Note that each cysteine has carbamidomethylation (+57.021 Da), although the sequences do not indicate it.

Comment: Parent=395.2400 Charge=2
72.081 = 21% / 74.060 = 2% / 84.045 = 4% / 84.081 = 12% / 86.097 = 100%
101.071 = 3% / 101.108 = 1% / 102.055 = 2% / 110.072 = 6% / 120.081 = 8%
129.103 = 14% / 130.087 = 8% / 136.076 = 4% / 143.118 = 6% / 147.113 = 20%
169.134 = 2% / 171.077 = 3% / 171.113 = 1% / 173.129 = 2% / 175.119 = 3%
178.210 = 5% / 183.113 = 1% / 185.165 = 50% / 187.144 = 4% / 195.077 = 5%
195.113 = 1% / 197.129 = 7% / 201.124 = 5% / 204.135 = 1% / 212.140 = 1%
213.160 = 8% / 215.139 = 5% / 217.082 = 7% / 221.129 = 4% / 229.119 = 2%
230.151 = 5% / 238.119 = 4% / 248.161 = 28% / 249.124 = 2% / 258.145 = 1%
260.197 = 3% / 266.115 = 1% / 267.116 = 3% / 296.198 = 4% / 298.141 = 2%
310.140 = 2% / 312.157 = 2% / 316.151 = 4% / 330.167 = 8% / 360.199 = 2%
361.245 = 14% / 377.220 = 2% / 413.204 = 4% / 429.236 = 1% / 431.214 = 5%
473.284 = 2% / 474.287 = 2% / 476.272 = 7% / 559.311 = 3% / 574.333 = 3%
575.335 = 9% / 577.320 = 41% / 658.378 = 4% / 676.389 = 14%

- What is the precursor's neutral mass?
  The neutral mass is 788.465 Da, from (m/z − 1.00728) × 2.

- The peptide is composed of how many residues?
  The peptide is 7 residues long.

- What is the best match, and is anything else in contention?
  - ITVN(deam)ITK (0.99)

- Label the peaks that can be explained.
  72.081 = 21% imm. V / 74.060 = 2% imm. T / 84.045 = 4% ? / 84.081 = 12% imm. K-NH3 / 86.097 = 100% imm. L/I
101.071 = 3% ? / 101.108 = 1% imm. K / 102.055 = 2% ? / 110.072 = 6% ? / 120.081 = 8% ?
129.103 = 14% y1-H2O / 130.087 = 8% y1-NH3 / 136.076 = 4% ? / 143.118 = 6% ? / 147.113 = 20% y1
169.134 = 2% ? / 171.077 = 3% ? / 171.113 = 1% ? / 173.129 = 2% int(TV-CO) / 175.119 = 3% ?
178.210 = 5% ? / 183.113 = 1% int(TV-H2O) / 185.165 = 50% ? / 187.144 = 4% a2 / 195.077 = 5% ?
195.113 = 1% ? / 197.129 = 7% b2-H2O / 201.124 = 5% int(TV) / 204.135 = 1% ? / 212.140 = 1% ?
213.160 = 8% ? / 215.139 = 5% b2 / 217.082 = 7% ? / 221.129 = 4% ? / 229.119 = 2% int(N(deam)I)
230.151 = 5% y2-H2O / 238.119 = 4% ? / 248.161 = 28% y2 / 249.124 = 2% ? / 258.145 = 1% ?
260.197 = 3% ? / 266.115 = 1% ? / 267.116 = 3% ? / 296.198 = 4% b3-H2O / 298.141 = 2% int(TVN(deam)-H2O)
310.140 = 2% ? / 312.157 = 2% int(N(deam)IT-H2O) / 316.151 = 4% int(TVN(deam)) / 330.167 = 8% int(N(deam)IT) / 360.199 = 2% ?
361.245 = 14% y3 / 377.220 = 2% ? / 413.204 = 4% ? / 429.236 = 1% b4 / 431.214 = 5% ?
473.284 = 2% ? / 474.287 = 2% ? / 476.272 = 7% y4 / 559.311 = 3% ? / 574.333 = 3% ?
575.335 = 9% ? / 577.320 = 41% ? / 658.378 = 4% y6-H2O / 676.389 = 14% y6

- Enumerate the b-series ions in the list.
  b2 and b4.

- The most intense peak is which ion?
  The peak at m/z 86.097 is imm. L/I: the immonium ion of leucine or isoleucine.